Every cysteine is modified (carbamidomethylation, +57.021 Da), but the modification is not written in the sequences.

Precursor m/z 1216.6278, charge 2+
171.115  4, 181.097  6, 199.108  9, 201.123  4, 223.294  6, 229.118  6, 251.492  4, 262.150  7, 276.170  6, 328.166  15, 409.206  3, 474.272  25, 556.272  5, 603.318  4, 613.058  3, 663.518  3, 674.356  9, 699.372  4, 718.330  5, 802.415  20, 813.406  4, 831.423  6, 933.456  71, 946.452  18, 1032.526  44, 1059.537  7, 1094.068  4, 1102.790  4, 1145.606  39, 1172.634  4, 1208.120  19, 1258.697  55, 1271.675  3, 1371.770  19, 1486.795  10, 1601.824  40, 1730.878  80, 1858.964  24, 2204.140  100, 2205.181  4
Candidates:
1) EVPTFKEDDILLVMQQANVSR, probability 98%
Monoisotopic mass: 2431.2417 Da; Share of listed intensity explained: 90%; Bond coverage: 13 of 20; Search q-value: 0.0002; Protein match: Nascent polypeptide-associated complex protein (nac, A0A060HKS4); Position in protein: 68-88; Order not shown by the fragments: E1-V2, P3-F5, Q16-V19, S20-R21
Annotated peaks:
2204.140,y19
1730.878,y15
933.456,y8
1258.697,y11
1032.526,y9
1601.824,y14
1145.606,y10
474.272,internal-PTFK
1858.964,y16
802.415,y7
1208.120,p-NH3(2+)
1371.770,y12
946.452,b8
1486.795,y13
199.108,internal-PT
674.356,y6
262.150,y2
229.118,b2
276.170,internal-FK
831.423,b7
181.097,internal-PT-H2O
556.272,b5-H2O
201.123,a2
1094.068,y19-NH3(2+)
813.406,b7-H2O
409.206,b4-H2O

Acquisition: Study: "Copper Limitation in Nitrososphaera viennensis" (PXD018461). Sampled organism(s): Nitrososphaera viennensis EN76. The enzyme used for digestion was trypsin. Tandem mass spectra were obtained on Q Exactive Plus. Charge deconvolution was applied to those fragments whose charge was readable.